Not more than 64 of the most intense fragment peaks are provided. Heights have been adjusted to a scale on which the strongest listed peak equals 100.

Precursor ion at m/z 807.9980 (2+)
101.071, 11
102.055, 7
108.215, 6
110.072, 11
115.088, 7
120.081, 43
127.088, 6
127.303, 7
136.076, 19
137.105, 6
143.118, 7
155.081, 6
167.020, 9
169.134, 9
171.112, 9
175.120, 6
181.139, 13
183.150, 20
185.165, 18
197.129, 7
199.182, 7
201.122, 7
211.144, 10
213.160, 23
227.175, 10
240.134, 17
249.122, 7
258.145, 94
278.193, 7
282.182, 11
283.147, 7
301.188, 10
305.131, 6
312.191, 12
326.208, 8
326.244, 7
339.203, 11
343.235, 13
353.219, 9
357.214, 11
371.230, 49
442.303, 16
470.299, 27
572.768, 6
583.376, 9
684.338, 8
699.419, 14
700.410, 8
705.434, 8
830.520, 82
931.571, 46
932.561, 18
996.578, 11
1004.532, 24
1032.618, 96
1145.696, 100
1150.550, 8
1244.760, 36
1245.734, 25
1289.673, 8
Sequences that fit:
- SGLLVLTTPLASLAPR(+6.02), firm
Mods: a heavy SILAC label on R16; Molecular formula: C67[13C]6H129N19O21; Precursor mass error: +0.2 ppm; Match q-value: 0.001; Protein match: Bifunctional coenzyme A synthase (COASY, Q13057); Location: 6-21; Taxon: Homo sapiens
Peaks accounted for:
- 143.118: internal GL-CO
- 171.112: internal GL
- 181.139: y(1)
- 183.150: internal PL-CO
- 185.165: internal LV-CO
- 199.182: internal LL-CO
- 201.122: internal SL
- 211.144: internal PL
- 213.160: internal LV
- 227.175: internal LL
- 240.134: b(3)-H2O
- 258.145: b(3)
- 278.193: y(2)
- 282.182: internal PLA
- 312.191: internal TPL
- 326.244: internal LLV
- 343.235: a(4)
- 353.219: b(4)-H2O
- 371.230: b(4)
- 442.303: a(5)
- 470.299: b(5)
- 830.520: y(8)
- 931.571: y(9)
- 1032.618: y(10)
- 1145.696: y(11)
- 1244.760: y(12)

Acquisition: Sample from Homo sapiens. Recorded for this sample: strain: SNU-1; material: cells; health: stomach cancer; fraction: fraction 7. Protease for the digest: trypsin. Setup: Q Exactive, HCD.